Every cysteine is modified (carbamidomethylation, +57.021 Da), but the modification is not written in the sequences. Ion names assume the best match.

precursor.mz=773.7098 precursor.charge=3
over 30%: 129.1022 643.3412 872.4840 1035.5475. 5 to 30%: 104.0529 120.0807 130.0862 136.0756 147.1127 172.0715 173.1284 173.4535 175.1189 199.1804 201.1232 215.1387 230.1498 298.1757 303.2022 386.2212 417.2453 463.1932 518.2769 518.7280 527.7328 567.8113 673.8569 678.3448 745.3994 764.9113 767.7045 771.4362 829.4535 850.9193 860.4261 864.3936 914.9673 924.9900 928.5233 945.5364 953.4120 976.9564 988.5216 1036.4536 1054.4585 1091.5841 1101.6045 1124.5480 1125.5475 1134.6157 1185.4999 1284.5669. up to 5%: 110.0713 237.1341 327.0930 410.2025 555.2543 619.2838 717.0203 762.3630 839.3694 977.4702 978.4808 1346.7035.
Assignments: [(643.3412, "y5"), (1035.5475, "y8"), (872.4840, "y7"), (1134.6157, "y9"), (136.0756, "Y immonium"), (771.4362, "y6"), (1054.4585, "b10"), (175.1189, "y1"), (1185.4999, "b11"), (914.9673, "y15^2+"), (850.9193, "y14^2+"), (518.2769, "y8^2+"), (1284.5669, "b12"), (527.7328, "b10^2+"), (230.1498, "int TK"), (518.7280, "b10-H2O^2+"), (386.2212, "y6^2+"), (417.2453, "y3"), (767.7045, "p-H2O^3+"), (120.0807, "F immonium"), (104.0529, "M immonium"), (1036.4536, "b10-H2O"), (172.0715, "b2"), (953.4120, "b9"), (678.3448, "y17^3+"), (567.8113, "y9^2+"), (839.3694, "b8"), (619.2838, "b6"), (327.0930, "b4-NH3")]
Putative peptide: GNDGFKGYNTMVYTKPEIER
Confidence: 0.99
Alternative assignments: -
Theoretical neutral mass: 2318.1001 Da
Error: +3.2 ppm
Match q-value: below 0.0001
Protein match: 3-isopropylmalate dehydrogenase (leuB, A0AA86AN23)
Organism: Sulfurospirillum multivorans
Measured neutral mass: 2318.108 Da
Probable second peptide in the scan: SLGSTLKDGQAWGVK (2+), giving y1 147.1127, b2 201.1232, y3 303.2022, y7 745.3994, y8 860.4261, y9 988.5216, y10 1101.6045, y13 1346.7035

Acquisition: Species listed for the study: Sulfurospirillum multivorans and Sulfurospirillum cavolei NBRC 109482. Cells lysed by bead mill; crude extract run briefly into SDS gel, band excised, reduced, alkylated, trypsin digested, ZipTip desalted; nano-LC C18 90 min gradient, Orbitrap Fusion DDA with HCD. Conditions of this sample: material: cells; extract: crude extract, short SDS gel cleanup. Proteins were cut into peptides with trypsin. Fragmentation was carried out by HCD, with Orbitrap Fusion as the instrument.